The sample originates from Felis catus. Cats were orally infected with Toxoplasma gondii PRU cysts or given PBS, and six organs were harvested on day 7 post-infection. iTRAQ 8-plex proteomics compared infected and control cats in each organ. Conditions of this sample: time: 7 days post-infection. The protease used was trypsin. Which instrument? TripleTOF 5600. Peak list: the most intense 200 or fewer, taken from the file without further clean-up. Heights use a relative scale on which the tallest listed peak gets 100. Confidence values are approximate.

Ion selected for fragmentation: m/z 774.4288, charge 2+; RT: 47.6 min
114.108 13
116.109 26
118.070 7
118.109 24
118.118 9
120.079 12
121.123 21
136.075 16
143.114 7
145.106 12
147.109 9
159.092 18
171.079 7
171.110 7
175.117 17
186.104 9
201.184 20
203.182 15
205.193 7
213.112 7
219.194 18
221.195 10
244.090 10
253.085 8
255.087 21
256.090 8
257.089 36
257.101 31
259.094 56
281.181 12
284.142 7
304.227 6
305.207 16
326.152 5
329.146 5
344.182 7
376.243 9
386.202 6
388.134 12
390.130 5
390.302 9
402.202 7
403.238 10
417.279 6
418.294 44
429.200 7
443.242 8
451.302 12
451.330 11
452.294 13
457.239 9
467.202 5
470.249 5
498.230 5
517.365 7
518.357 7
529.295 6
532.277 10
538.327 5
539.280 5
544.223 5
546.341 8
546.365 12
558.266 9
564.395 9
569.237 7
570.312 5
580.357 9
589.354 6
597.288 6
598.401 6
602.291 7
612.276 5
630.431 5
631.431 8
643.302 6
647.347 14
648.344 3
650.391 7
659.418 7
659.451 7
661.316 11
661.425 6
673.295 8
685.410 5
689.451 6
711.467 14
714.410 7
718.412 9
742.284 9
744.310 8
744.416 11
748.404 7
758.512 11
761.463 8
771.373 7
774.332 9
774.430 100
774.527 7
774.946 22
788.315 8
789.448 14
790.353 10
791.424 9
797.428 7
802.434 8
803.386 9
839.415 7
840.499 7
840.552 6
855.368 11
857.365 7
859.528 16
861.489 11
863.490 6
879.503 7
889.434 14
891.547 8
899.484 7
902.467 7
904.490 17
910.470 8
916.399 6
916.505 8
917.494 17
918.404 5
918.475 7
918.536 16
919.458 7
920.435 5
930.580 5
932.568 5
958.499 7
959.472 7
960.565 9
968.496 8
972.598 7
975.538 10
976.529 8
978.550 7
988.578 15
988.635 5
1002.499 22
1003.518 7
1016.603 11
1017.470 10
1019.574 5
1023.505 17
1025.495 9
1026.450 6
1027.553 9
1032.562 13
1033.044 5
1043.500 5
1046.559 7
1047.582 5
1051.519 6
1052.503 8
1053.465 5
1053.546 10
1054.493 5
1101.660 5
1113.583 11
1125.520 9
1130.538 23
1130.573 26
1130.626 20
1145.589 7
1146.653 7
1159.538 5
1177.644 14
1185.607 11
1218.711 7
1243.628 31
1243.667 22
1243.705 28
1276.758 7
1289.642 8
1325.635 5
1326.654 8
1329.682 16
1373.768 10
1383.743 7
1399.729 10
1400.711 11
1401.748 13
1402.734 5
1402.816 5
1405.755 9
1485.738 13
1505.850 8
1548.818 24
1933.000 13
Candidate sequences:
1. (itraq8)-IQLVEEELDR: 99%
Elemental formula: C60[13C]7H114N17[15N]O23
Monoisotopic mass: 1546.8509 Da
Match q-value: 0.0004
Measured neutral mass: 1546.843 Da
Stretches of unproven order: L8-D9
Annotation: 114.108 = reporter ion; 116.109 = reporter ion; 118.109 = reporter ion; 118.118 = reporter ion; 121.123 = reporter ion; 175.117 = y1; 386.202 = y3-NH3; 390.302 = a1; 403.238 = y3; 418.294 = b1; 518.357 = a2; 532.277 = y4; 546.365 = b2; 643.302 = y5-H2O; 659.451 = b3; 661.316 = y5; 758.512 = b4; 790.353 = y6; 889.434 = y7; 1002.499 = y8; 1016.603 = b6; 1130.573 = y9; 1373.768 = b9